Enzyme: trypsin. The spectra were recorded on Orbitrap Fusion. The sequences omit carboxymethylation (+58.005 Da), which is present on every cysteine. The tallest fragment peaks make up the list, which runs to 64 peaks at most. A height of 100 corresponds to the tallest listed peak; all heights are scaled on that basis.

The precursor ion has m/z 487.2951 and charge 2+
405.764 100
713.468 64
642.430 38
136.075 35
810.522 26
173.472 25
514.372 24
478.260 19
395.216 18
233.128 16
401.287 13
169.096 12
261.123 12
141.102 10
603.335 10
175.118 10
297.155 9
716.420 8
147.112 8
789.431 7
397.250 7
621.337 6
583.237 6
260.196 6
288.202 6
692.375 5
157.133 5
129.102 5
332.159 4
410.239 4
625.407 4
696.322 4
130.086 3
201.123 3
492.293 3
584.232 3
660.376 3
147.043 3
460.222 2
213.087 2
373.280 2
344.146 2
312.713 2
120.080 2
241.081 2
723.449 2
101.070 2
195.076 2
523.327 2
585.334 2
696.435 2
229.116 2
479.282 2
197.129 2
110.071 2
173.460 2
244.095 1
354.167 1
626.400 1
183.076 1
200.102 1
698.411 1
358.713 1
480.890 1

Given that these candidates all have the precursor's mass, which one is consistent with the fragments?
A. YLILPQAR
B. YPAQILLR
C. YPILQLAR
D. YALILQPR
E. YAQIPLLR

B; YPAQILLR.

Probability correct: 0.99
Assignments: 101.070: immonium Q; 136.075: immonium Y; 141.102: internal-PA-CO; 169.096: internal-PA; 175.118: y1; 200.102: internal-AQ; 233.128: a2; 261.123: b2; 288.202: y2; 297.155: internal-PAQ; 332.159: b3; 397.250: y7-NH3++; 401.287: y3; 405.764: y7++; 410.239: internal-PAQI; 460.222: b4; 514.372: y4; 523.327: internal-PAQIL; 625.407: y5-NH3; 642.430: y5; 696.435: y6-NH3; 713.468: y6; 810.522: y7